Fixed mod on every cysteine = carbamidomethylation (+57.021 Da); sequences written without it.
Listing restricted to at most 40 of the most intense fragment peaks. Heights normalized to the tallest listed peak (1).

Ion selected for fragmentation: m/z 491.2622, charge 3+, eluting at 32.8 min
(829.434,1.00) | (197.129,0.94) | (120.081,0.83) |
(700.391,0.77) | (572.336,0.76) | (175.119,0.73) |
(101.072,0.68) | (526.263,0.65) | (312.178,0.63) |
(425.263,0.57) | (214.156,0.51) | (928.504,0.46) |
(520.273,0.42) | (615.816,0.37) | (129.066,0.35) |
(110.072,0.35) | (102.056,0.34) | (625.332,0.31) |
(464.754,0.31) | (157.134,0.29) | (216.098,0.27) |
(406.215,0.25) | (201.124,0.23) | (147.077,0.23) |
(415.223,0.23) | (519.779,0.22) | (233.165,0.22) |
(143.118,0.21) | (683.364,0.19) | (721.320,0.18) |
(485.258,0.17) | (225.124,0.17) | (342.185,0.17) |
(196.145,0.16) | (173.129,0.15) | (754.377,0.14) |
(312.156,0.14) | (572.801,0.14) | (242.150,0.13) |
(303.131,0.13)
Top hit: QLSSQVEQFLHR - 99%
PTMs: none; Calculated mass: 1470.7579 Da; Precursor error: +4.6 ppm; Bond coverage: 8 of 11; From protein: Apolipoprotein B-100 (APOB, P04114); Position in protein: 4435-4446; Species: Homo sapiens; Residues the ladder does not order: Q1-L2, S3-Q5
Matched peaks: 175.119 (y1); 312.178 (y2); 425.263 (y3); 572.336 (y4); 700.391 (y5); 829.434 (y6); 415.223 (y6++); 928.504 (y7); 464.754 (y7++); 615.816 (y10++); 242.150 (b2); 683.364 (y5-NH3); 342.185 (y5-NH3++); 406.215 (y6-H2O++); 519.779 (y8-H2O++); 520.273 (y8-NH3++); 225.124 (b2-NH3); 312.156 (b3-NH3); 526.263 (b5-H2O); 625.332 (b6-H2O); 754.377 (b7-H2O); 101.072 (a1); 214.156 (a2); 485.258 (prec-H2O+++); 173.129 (internal LS-CO); 201.124 (internal LS); 216.098 (internal SQ); 303.131 (internal SSQ); 102.056 (imm. E); 110.072 (imm. H); 120.081 (imm. F)

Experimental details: The sample material stems from Homo sapiens. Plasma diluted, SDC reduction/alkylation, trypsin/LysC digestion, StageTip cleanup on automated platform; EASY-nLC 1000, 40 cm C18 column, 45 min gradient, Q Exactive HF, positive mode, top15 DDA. Sample conditions: material: blood plasma. Fragmentation technique: HCD.